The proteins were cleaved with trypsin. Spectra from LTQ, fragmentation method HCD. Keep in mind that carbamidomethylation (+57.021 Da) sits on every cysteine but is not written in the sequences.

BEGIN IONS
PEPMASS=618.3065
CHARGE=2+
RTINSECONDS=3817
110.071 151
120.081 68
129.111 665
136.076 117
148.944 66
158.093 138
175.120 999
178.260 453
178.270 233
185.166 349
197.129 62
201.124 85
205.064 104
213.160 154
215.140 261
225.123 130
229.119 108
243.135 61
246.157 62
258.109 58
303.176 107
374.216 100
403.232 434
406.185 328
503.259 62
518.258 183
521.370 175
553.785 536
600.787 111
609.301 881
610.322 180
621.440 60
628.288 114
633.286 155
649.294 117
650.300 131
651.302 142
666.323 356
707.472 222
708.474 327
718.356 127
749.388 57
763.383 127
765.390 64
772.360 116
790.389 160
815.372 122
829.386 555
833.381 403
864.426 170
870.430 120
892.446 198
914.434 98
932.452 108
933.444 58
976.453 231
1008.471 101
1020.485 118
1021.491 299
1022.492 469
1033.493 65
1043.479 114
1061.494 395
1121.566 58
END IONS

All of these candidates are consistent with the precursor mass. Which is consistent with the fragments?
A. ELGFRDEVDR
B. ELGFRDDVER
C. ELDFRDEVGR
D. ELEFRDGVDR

B. In terms of matched b and y ions, the counts are 7 for A, 10 for B, 4 for C and 5 for D.

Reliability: 99%
Identified fragments: 175.120 = y1, 403.232 = y3, 518.258 = y4, 633.286 = y5, 553.785 = y9++, 243.135 = b2, 718.356 = b6, 833.381 = b7, 932.452 = b8, 1061.494 = b9, 158.093 = y1-NH3, 772.360 = y6-NH3, 976.453 = y8-NH3, 225.123 = b2-H2O, 815.372 = b7-H2O, 914.434 = b8-H2O, 1043.479 = b9-H2O, 215.140 = a2, 1033.493 = a9, 609.301 = precursor-H2O++, 201.124 = int VE-CO, 229.119 = int VE, 120.081 = immonium F